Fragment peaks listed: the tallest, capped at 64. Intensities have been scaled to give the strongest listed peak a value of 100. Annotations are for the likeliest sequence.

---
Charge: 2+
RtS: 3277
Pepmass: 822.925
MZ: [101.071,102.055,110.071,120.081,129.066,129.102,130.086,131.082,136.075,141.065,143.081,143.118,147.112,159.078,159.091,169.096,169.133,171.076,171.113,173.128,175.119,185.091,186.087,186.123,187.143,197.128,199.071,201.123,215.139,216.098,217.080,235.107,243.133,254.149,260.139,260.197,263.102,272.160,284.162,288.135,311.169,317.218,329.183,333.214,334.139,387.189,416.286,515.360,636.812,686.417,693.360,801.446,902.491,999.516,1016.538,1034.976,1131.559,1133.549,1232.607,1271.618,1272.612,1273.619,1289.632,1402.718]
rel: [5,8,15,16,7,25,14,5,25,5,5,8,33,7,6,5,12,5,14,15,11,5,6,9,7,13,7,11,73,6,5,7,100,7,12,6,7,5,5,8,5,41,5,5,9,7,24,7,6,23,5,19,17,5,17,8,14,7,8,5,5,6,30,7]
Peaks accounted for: 102.06 imm. E, 129.10 y1-H2O+, 130.09 y1-NH3+, 131.08 internal GT-CO, 141.07 internal GT-H2O, 143.12 internal IG-CO, 147.11 y1+, 159.08 internal GT, 171.11 internal IG, 199.07 internal TD-H2O, 215.14 a2+, 216.10 internal NT, 217.08 internal TD, 243.13 b2+, 254.15 internal IGT-H2O, 260.20 y2+, 272.16 internal IGT, 317.22 y3+, 387.19 internal IGTD, 416.29 y4+, 636.81 y13-NH3++, 686.42 y7+, 801.45 y8+, 902.49 y9+, 999.52 y10-NH3+, 1016.54 y10+, 1131.56 y11+, 1232.61 y12+, 1271.62 y13-H2O+, 1272.61 y13-NH3+, 1273.62 y13-NH3+ M+1, 1289.63 y13+, 1402.72 y14+
Candidates, best first:
1. LEIGTDNTDGNVVGLK, 0.99
Mods: none | Formula: C69H117N19O27 | Monoisotopic mass: 1643.8366 Da | Bond coverage: 12 of 15 | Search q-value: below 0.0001 | Source protein: Putative inorganic phosphate cotransporter (Dmel\CG2003, Q9V9S4) | Protein positions: 471-486 | Species: Drosophila melanogaster

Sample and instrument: The sample analysed here came from Drosophila melanogaster. The proteins were cleaved with trypsin. Instrument: Q Exactive (fragmentation by HCD).